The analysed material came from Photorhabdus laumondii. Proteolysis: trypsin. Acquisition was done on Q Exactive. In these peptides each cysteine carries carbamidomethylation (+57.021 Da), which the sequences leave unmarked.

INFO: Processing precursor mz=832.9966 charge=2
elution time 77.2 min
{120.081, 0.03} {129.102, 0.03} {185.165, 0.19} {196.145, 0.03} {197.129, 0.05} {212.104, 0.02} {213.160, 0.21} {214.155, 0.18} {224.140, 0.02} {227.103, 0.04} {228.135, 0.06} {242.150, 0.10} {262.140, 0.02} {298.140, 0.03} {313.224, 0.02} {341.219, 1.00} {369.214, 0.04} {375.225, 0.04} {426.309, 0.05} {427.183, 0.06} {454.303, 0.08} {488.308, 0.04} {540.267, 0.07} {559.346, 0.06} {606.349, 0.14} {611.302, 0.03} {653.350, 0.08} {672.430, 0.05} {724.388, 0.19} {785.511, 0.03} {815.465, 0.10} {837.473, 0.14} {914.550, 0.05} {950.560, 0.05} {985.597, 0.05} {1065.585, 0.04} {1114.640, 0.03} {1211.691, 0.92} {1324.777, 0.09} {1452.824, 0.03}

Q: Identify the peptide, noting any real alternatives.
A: LVQIPEAEILAILDK (prob. 99%)

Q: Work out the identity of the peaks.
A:
341.219 b(3)
1211.691 y(11)
213.160 b(2)
185.165 a(2)
214.155 int(QI-CO)
606.349 y(11)++
242.150 int(QI)
1324.777 y(12)
454.303 b(4)
653.350 int(PEAEIL)
540.267 int(PEAEI)
228.135 int(VQ)
559.346 y(5)
427.183 int(PEAE)
672.430 y(6)
985.597 y(9)
914.550 y(8)
426.309 a(4)
488.308 y(4)
227.103 int(PE)
375.225 y(3)
1114.640 y(10)
785.511 y(7)
298.140 int(PEA)
1452.824 y(13)
129.102 y(1)-H2O
262.140 y(2)
313.224 a(3)

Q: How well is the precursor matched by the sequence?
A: m/z (calc) = 832.9953; error = +1.6 ppm.

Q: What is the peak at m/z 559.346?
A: For m/z 559.346, the assignment is y(5): the last 5 residues (AILDK), charge 1+.

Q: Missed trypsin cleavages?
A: None present.